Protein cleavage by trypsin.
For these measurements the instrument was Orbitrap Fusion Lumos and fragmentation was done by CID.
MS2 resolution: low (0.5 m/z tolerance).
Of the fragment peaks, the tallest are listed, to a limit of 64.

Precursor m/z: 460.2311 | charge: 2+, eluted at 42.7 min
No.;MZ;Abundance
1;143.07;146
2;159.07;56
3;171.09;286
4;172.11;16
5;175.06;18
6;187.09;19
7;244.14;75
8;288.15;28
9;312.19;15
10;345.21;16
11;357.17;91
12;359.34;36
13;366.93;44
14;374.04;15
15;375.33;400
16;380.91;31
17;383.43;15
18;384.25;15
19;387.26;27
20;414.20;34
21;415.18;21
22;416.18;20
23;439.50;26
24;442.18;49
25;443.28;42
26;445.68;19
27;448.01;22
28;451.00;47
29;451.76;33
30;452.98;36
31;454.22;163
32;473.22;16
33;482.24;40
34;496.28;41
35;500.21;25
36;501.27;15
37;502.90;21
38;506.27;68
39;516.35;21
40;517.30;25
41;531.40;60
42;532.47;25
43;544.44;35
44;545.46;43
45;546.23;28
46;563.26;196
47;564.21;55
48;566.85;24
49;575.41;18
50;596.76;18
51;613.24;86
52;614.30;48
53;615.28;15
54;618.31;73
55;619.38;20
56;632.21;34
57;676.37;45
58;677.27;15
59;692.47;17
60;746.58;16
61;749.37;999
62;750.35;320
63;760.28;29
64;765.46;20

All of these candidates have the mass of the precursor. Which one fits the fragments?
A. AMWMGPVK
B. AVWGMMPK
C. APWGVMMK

B, sequence AVWGMMPK.

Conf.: almost certain, 99%
Fragment assignments: 143.07 (a2) | 159.07 (imm W) | 171.09 (b2) | 244.14 (y2) | 357.17 (b3) | 375.33 (y3 or y6++) | 414.20 (b4) | 506.27 (y4) | 517.30 (a5) | 563.26 (y5) | 564.21 (y5 iso1) | 676.37 (b6) | 677.27 (b6 iso1) | 749.37 (y6) | 750.35 (y6 iso1)